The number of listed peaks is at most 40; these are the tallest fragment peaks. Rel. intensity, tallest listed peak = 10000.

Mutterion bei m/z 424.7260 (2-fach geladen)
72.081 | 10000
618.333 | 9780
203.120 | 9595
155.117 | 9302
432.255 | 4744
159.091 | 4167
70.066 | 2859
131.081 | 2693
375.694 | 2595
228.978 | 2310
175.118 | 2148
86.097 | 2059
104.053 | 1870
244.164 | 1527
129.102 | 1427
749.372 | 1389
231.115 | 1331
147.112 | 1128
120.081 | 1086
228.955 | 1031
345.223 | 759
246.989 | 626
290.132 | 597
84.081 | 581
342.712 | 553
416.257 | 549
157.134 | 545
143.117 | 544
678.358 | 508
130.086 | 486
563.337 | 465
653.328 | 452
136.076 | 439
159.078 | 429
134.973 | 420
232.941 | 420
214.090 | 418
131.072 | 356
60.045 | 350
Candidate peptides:
- VMWSVAR: 0.99
Modified residues: none; Molecular formula: C38H61N11O9S; Theoretical neutral mass: 847.4374 Da; Explained intensity: 56%; Protein match: Large ribosomal subunit protein uL3 (RPL3, P14126); Protein positions: 260-266; Species: Saccharomyces cerevisiae; Measured neutral mass: 847.437 Da; Cleavage: one end was not made by the enzyme; Residues whose order the peaks leave open: V5-A6
Peak annotations:
* 72.081 = immonium V
* 618.333 = y5
* 203.120 = a2
* 432.255 = y4
* 159.091 = immonium W
* 175.118 = y1
* 104.053 = immonium M
* 749.372 = y6
* 231.115 = b2
* 345.223 = y3
* 60.045 = immonium S

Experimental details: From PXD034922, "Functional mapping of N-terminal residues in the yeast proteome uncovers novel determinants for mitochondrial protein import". Source organism: Saccharomyces cerevisiae. Proteins were subjected to digestion with trypsin. Mass spectrometer: Q Exactive. Fragmentation method: HCD.